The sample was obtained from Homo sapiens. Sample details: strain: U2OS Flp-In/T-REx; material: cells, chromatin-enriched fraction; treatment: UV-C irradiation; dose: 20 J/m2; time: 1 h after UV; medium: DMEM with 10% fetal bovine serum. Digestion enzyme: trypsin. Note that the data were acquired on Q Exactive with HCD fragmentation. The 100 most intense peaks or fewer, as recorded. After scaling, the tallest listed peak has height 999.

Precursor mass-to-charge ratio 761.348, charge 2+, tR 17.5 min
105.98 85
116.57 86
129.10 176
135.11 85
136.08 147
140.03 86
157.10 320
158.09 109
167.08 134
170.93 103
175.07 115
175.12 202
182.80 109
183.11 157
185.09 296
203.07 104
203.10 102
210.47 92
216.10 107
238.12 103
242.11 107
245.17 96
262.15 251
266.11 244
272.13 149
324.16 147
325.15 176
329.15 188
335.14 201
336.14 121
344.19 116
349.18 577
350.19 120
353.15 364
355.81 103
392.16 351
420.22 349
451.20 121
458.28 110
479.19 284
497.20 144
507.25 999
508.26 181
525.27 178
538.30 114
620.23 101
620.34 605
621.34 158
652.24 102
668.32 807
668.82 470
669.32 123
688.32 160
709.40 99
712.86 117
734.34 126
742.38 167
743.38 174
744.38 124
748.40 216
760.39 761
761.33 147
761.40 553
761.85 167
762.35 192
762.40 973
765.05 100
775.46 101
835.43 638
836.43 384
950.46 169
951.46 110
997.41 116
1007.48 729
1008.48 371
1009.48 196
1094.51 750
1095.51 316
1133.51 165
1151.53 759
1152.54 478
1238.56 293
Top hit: EGPSGSGDSQLSASSR - 99%
Elemental formula: C58H96N20O28 | Explained intensity: 61% | Residues whose order the peaks leave open: E1-G2
Assignments:
157.10  int. PS-CO
158.09  y1-NH3+
167.08  int. PS-H2O
175.07  int. SS
175.12  y1+
185.09  int. PS
203.07  int. DS
216.10  int. SQ
242.11  int. GPS
262.15  y2+
266.11  b3-H2O+
329.15  int. PSGS
349.18  y3+
350.19  y3+ iso1
353.15  b4-H2O+
420.22  y4+
497.20  b6-H2O+
507.25  y5+
508.26  y5+ iso1
620.34  y6+
621.34  y6+ iso1
668.32  y14++
668.82  y14++ iso1
669.32  y14++ iso2
748.40  y7+
835.43  y8+
836.43  y8+ iso1
950.46  y9+
951.46  y9+ iso1
1007.48  y10+
1008.48  y10+ iso1
1009.48  y10+ iso2
1094.51  y11+
1095.51  y11+ iso1
1151.53  y12+
1152.54  y12+ iso1
1238.56  y13+